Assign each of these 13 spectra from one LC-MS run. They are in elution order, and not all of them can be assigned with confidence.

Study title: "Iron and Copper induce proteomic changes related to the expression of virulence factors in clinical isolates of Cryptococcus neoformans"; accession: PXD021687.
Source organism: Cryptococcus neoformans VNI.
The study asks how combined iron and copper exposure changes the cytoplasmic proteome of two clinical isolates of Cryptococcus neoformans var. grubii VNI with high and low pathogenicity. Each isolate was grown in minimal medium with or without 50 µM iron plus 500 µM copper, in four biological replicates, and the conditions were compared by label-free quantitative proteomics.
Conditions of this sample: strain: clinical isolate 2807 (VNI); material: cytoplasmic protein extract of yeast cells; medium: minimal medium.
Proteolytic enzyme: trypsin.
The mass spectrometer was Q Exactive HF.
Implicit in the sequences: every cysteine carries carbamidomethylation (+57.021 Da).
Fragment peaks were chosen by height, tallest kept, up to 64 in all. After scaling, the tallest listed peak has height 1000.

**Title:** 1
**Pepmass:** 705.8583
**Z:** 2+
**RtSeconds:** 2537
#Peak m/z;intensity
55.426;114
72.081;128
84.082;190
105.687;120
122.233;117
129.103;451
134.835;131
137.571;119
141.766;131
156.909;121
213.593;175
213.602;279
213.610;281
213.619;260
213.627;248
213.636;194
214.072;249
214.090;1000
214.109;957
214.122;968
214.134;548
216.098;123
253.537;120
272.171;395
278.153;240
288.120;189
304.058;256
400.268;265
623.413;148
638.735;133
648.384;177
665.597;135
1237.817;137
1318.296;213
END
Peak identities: 272.17 is y2 +PR, 400.27 is y3 +K, 648.38 is y5 +TF, 288.12 is b3 +TGE, 84.08 is imm. K-NH3
Interpretation: TGETCTLTFKPR
Match confidence: more likely than not

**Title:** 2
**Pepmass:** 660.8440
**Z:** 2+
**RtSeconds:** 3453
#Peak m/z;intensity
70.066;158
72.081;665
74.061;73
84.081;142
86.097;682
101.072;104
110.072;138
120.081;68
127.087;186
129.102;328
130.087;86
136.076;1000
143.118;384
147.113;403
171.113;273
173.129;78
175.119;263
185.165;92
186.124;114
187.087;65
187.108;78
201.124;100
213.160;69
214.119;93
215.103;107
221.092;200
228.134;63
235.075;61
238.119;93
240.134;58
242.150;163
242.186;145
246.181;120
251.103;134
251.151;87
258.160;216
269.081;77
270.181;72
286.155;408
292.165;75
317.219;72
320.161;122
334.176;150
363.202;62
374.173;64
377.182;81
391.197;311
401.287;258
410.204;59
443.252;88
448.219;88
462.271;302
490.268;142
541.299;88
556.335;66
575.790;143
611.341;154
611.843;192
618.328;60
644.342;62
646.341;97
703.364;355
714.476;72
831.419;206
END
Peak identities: nothing assigned
Interpretation: unassigned

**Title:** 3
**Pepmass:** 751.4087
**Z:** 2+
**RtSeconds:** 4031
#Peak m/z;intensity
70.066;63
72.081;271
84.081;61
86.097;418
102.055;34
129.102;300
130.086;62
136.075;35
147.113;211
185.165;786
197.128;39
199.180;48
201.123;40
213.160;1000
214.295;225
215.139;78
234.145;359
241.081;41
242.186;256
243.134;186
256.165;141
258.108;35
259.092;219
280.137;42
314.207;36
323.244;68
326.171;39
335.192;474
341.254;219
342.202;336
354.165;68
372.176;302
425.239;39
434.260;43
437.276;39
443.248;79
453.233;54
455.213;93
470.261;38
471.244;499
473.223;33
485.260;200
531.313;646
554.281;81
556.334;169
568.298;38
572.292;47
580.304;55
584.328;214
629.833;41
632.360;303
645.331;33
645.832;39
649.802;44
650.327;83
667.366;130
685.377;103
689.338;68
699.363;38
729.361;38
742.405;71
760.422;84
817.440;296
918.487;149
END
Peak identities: nothing assigned
Interpretation: no confident match

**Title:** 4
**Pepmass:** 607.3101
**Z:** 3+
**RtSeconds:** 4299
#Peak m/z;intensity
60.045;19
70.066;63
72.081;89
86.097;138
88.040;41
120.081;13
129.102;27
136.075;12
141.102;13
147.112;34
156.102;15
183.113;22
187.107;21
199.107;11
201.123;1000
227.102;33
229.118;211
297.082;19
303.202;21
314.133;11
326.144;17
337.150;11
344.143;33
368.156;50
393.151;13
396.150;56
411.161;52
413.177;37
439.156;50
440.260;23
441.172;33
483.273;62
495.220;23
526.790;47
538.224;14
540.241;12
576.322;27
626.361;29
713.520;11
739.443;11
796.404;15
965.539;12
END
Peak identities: nothing assigned
Interpretation: no reliable match

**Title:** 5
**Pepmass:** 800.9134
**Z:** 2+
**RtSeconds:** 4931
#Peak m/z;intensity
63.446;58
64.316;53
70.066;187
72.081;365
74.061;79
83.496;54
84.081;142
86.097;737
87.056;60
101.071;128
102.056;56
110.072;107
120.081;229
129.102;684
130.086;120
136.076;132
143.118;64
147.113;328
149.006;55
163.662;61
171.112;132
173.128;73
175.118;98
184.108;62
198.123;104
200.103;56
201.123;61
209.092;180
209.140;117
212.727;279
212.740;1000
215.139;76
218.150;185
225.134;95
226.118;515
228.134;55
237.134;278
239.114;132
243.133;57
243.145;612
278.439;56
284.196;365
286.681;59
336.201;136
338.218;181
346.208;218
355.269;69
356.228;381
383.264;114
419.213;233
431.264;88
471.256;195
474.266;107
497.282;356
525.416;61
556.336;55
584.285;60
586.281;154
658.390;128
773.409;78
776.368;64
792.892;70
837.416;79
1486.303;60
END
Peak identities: nothing assigned
Interpretation: no reliable match

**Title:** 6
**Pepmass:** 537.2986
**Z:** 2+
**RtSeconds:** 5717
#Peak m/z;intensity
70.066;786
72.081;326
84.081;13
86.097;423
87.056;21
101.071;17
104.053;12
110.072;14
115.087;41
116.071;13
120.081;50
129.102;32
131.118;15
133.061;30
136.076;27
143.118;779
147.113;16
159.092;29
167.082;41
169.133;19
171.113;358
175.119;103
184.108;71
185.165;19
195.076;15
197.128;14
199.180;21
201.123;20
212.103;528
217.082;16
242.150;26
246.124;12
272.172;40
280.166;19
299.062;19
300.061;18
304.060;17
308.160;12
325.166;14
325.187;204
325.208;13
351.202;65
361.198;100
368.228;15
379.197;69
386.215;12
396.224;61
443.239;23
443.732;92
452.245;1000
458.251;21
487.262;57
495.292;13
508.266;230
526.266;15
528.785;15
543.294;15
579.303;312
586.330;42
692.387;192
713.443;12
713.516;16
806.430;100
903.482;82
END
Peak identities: nothing assigned
Interpretation: unidentified

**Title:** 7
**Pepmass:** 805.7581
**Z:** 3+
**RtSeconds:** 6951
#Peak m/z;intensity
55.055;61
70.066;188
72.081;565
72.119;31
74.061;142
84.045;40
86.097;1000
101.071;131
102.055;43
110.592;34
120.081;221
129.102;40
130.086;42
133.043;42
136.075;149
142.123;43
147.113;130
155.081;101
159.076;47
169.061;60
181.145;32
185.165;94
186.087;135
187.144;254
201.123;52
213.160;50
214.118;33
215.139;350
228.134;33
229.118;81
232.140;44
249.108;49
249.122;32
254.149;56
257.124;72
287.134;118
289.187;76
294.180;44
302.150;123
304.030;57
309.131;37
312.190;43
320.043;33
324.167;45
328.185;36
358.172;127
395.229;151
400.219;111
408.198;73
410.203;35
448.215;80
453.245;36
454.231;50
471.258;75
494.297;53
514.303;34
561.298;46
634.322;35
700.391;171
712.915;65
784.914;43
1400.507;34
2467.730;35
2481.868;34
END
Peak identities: nothing assigned
Interpretation: unidentified

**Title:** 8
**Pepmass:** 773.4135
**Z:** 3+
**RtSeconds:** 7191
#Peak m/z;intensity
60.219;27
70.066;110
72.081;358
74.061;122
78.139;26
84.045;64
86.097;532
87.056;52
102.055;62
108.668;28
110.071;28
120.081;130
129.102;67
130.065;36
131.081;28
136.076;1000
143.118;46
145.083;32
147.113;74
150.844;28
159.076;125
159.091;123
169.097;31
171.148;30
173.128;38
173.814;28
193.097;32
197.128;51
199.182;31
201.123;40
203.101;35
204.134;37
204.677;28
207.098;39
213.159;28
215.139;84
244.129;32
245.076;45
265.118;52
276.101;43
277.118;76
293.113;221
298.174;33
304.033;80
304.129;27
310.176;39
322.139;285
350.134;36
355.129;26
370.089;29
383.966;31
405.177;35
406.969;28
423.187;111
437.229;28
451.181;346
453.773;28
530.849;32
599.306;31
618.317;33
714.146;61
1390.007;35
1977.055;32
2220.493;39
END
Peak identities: nothing assigned
Interpretation: not identified

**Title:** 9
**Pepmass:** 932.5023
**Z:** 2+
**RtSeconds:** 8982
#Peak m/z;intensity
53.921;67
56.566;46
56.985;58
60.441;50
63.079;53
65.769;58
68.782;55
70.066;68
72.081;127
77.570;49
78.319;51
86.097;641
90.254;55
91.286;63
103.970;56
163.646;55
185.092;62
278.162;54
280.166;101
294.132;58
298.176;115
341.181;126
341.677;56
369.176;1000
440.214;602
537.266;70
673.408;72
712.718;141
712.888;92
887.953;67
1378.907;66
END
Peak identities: nothing assigned
Interpretation: no confident match

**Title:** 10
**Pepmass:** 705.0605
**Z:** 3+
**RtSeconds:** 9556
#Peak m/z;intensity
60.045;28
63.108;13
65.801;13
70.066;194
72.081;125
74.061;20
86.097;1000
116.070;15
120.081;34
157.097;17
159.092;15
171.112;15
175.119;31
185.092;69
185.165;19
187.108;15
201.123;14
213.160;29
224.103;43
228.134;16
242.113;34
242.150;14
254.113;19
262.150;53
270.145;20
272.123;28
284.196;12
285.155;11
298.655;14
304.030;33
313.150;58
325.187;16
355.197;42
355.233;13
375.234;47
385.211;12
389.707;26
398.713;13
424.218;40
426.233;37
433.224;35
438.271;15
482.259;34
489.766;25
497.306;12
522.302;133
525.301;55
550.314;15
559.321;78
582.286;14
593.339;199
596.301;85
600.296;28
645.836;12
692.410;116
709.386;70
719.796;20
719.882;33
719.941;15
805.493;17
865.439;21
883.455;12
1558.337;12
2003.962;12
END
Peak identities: 175.12 is y1 +R, 262.15 is y2 +S, 375.23 is y3 +I, 522.30 is y4 +F, 593.34 is y5 +A, 692.41 is y6 +V, 805.49 is y7 +L, 559.32 is y11++, 185.09 is b2 +PS, 272.12 is b3 +S, 482.26 is b5 +PI, 596.30 is b6 +N, 709.39 is b7 +I, 883.46 is b9 +SS, 550.31 is y11-H2O++, 254.11 is b3-H2O, 865.44 is b9-H2O, 157.10 is a2, 171.11 is int. VA, 185.17 is int. LV-CO, 201.12 is int. IS, 213.16 is int. LV, 224.10 is int. PSG-H2O, 228.13 is int. IN, 242.11 is int. PSG, 242.15 is int. GAL, 284.20 is int. ALV, 313.15 is int. PSGA, 325.19 is int. PIN, 355.20 is int. LPSG, 355.23 is int. ALVA, 426.23 is int. PSGAL, 438.27 is int. PINI, 525.30 is int. PINIS, 60.05 is imm. S, 70.07 is imm. P, 72.08 is imm. V, 86.10 is imm. L/I, 120.08 is imm. F
Interpretation: PSSPINISSLPSGALVAFISR
Match confidence: highly likely

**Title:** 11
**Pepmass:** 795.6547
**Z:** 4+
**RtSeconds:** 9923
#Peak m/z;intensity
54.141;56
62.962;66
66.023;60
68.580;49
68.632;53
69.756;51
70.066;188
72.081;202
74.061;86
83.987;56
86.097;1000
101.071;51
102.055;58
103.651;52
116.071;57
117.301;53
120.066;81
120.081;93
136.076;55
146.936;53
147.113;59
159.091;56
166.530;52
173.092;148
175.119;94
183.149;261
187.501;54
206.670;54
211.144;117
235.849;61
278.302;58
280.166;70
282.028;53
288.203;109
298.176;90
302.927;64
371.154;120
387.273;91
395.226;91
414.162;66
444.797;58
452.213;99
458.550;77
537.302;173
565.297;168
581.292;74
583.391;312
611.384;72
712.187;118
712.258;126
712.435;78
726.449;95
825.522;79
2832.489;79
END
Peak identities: nothing assigned
Interpretation: no confident match

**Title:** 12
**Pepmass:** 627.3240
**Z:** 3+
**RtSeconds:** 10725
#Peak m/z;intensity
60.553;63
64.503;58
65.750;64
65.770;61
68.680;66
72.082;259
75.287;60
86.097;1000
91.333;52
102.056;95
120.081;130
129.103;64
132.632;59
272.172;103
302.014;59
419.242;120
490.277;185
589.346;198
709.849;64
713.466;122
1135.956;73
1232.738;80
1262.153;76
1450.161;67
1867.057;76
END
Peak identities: nothing assigned
Interpretation: unidentified

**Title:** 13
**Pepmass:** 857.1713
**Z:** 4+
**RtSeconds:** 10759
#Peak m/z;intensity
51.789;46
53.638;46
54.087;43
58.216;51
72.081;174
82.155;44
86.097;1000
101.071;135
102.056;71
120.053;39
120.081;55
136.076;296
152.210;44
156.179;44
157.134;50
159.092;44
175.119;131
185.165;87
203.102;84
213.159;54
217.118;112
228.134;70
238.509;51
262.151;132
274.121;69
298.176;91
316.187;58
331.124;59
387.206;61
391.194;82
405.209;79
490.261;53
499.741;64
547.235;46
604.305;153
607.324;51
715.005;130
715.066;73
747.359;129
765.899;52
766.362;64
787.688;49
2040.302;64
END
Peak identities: nothing assigned
Interpretation: no confident match